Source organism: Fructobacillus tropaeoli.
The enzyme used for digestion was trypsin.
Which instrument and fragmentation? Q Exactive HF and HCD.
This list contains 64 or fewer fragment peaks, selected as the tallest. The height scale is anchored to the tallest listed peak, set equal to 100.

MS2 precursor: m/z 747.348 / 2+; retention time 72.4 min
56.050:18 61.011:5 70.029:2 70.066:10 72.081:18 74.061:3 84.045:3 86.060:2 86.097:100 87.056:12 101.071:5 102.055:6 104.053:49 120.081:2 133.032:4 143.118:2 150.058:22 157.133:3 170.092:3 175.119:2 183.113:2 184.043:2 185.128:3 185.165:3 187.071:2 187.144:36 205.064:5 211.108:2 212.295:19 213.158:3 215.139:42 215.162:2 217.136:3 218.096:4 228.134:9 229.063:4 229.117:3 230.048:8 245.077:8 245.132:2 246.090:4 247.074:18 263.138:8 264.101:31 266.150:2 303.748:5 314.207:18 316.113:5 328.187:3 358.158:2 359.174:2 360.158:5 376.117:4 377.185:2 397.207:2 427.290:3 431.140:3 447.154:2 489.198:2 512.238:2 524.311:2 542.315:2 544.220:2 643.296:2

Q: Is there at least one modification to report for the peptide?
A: Negative.

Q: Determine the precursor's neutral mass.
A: Take the m/z, subtract 1.00728, multiply what remains by 2, and you get 1492.681 Da.

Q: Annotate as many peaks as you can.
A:
72.081 → immonium V
74.061 → a1
84.045 → immonium E-18
86.097 → immonium L/I
87.056 → immonium N
102.055 → immonium E
104.053 → immonium M
150.058 → y1
185.165 → int LV-28
187.071 → int AD
187.144 → a2
213.158 → int LV
215.139 → b2
217.136 → int ML-28
228.134 → int LN
229.117 → int LD
245.077 → int DE
245.132 → int ML
246.090 → y2-18
247.074 → y2-17
264.101 → y2
314.207 → b3
316.113 → int DEA
328.187 → int VLD
358.158 → int LDE
359.174 → y3-18
360.158 → y3-17
376.117 → int DEM
377.185 → y3
427.290 → b4
431.140 → int DEAD
447.154 → int ADEM
489.198 → int DEML
524.311 → b5-18
542.315 → b5

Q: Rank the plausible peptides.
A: TLVLDEADEMLNM, 99%

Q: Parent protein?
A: Superfamily II DNA and RNA helicase (SrmB) (R53137_KAKDMLNK_01056, A0ABN9YUM9), residues 146 to 158; number of other genes with the same peptide: 1.

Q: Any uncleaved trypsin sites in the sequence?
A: Count: 0.

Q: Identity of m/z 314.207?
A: m/z 314.207 is identified as b3, representing the first 3 residues (TLV), charge 1+.